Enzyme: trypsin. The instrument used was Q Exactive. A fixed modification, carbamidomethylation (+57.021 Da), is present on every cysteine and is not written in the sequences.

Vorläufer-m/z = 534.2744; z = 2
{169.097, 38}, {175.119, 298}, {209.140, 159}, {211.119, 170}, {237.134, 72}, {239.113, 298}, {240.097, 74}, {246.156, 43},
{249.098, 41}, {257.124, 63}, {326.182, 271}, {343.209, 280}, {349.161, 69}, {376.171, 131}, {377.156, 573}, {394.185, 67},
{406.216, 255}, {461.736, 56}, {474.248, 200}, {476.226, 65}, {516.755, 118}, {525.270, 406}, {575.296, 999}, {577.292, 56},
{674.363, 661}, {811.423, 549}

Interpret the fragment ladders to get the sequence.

The precursor at m/z 534.2744 with charge 2+ has a neutral mass of 1066.534 Da.

From a start of water plus a proton (19.018), the y ions read from the C-terminal end:
y1 175.119: +156.101 = R
y2 246.156: +71.037 = A
y3 343.209: +97.053 = P
y4 474.248: +131.039 = M
y5 575.296: +101.048 = T
y6 674.363: +99.067 = V
y7 811.423: +137.060 = H
Remaining mass between the last y ion and MH+: 256.12 = possibly Q + Q

b ladder, read from the N-terminal end, beginning with a proton (1.007):
b2 257.124: +256.117 = possibly Q + Q
b3 394.185: +137.061 = H

Result: [256.117 Da]HVTMPAR, incomplete where a mass is shown.

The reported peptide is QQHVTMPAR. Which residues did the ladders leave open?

QQ accounts for the 256.117 gap (calc. 256.117).
Its calculated mass is 1066.534 Da, and the precursor gives 1066.534.

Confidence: 0.99
Ions assigned: 175.119 -> y1 +R | 246.156 -> y2 +A | 343.209 -> y3 +P | 474.248 -> y4 +M | 575.296 -> y5 +T | 674.363 -> y6 +V | 811.423 -> y7 +H | 406.216 -> y7 2+ | 257.124 -> b2 +QQ | 394.185 -> b3 +H | 326.182 -> y3-NH3 | 461.736 -> y8-NH3 2+ | 239.113 -> b2-H2O | 240.097 -> b2-NH3 | 376.171 -> b3-H2O | 377.156 -> b3-NH3 | 476.226 -> b4-NH3 | 525.270 -> precursor-H2O 2+ | 169.097 -> internal PA | 209.140 -> internal HV-CO | 237.134 -> internal HV